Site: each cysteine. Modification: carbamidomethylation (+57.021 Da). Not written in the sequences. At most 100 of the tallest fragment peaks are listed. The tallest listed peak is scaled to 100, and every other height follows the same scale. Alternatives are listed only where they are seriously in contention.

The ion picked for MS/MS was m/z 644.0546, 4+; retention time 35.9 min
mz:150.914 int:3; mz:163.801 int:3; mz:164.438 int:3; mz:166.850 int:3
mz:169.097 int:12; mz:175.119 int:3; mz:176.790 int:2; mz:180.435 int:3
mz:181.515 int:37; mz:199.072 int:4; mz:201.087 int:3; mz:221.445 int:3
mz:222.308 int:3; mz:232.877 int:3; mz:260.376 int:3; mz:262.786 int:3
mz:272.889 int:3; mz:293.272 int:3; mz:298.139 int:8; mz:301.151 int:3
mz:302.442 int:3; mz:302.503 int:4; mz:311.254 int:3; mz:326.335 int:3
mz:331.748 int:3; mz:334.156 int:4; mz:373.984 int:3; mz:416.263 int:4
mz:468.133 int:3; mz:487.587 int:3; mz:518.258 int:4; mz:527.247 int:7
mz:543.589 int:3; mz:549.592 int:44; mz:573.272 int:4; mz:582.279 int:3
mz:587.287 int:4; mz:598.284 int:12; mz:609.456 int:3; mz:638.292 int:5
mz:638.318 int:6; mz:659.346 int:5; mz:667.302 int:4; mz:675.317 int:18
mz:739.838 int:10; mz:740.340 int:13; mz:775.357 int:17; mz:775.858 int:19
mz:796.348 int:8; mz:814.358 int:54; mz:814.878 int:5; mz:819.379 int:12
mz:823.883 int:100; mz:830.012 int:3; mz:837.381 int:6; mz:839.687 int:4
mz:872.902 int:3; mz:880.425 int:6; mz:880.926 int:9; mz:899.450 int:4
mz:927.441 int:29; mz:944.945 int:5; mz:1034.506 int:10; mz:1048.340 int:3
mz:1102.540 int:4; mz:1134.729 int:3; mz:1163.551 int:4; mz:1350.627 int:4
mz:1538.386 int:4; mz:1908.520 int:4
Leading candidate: KGDPEASELPAEWESKCNELQR
Est. probability: 0.99
Modified residues: only the fixed ones
Theoretical neutral mass: 2572.1864 Da
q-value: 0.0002
From protein: Dynein-1-beta heavy chain, flagellar inner arm I1 complex (DHC10, Q9MBF8)
Protein's organism: Chlamydomonas reinhardtii
Precursor neutral mass: 2572.189 Da
Order taken from the database: K1-D3, P4-E5, S15-K16, N18-E19, L20-Q21
Peak assignments:
175.119 → y1
416.263 → y3
659.346 → y5
819.379 → y6
1034.506 → y8
1163.551 → y9
582.279 → y9++
675.317 → y10++
739.838 → y11++
775.357 → y12++
823.883 → y13++
549.592 → y13+++
880.425 → y14++
587.287 → y14+++
944.945 → y15++
301.151 → b3
527.247 → b5
598.284 → b6
814.358 → b8
927.441 → b9
573.272 → y9-H2O++
814.878 → y13-H2O++
169.097 → b2-NH3
667.302 → b7-H2O
334.156 → b7-H2O++
796.348 → b8-H2O
899.450 → a9
201.087 → internal-EA
298.139 → internal-PEA
740.340 → y11++ M+1
775.858 → y12++ M+1
880.926 → y14++ M+1

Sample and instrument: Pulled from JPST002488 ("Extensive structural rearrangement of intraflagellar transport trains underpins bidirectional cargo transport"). The sample is from Chlamydomonas reinhardtii. Sample conditions: strain: CC-4422 (dhc1b-3, mt+); genotype: dhc1b-3 temperature-sensitive dynein-2 heavy chain mutant; material: cilia; treatment: 34 °C for 10 hours, in situ DSSO cross-linking; medium: Tris-acetate-phosphate (TAP); extract: DSSO cross-linked peptides, size exclusion chromatography fraction; fraction: SEC C4. Peptides were generated by digestion with trypsin. Instrument: Orbitrap Eclipse.